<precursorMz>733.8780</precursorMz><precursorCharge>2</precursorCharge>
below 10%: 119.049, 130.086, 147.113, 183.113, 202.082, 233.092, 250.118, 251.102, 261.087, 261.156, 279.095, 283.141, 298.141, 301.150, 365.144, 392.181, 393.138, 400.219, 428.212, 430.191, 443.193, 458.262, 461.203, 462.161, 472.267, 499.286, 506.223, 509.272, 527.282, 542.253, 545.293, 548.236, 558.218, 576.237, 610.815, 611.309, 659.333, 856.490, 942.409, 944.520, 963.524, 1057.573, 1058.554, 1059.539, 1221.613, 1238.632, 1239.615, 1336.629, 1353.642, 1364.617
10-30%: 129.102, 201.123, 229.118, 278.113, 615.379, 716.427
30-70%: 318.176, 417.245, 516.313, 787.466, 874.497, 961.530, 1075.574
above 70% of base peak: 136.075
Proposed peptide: LDYNSSATVVVGNK (99%)
Formula: C63H103N17O23
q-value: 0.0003
Organism: Flavobacterium johnsoniae
Neutral mass: 1465.741 Da
Residues whose order the peaks leave open: L1-D2
Explained peaks: y1-18 129.102, y1-17 130.086, immonium Y 136.075, y1 147.113, a2 201.123, int NS 202.082, b2 229.118, int YN-28 250.118, int DY-28 251.102, y2 261.156, int YN 278.113, int DY 279.095, y3-17 301.150, y3 318.176, int YNS 365.144, b3 392.181, int DYN 393.138, y4-17 400.219, y4 417.245, y10-18^2+ 472.267, y5-17 499.286, b4 506.223, y5 516.313, y12-18^2+ 610.815, y12-17^2+ 611.309, y6 615.379, y7 716.427, y8 787.466, y9-18 856.490, y9 874.497, y10 961.530, y11-17 1058.554, y11 1075.574, y12-17 1221.613, y12 1238.632, y13-17 1336.629

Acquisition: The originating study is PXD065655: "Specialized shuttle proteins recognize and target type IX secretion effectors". The sample material stems from Flavobacterium johnsoniae. The enzyme used for digestion was trypsin. The instrument in this experiment was Q Exactive Plus. These are deconvoluted peaks, so an ion of higher charge, the precursor included, can appear at its 1+ m/z.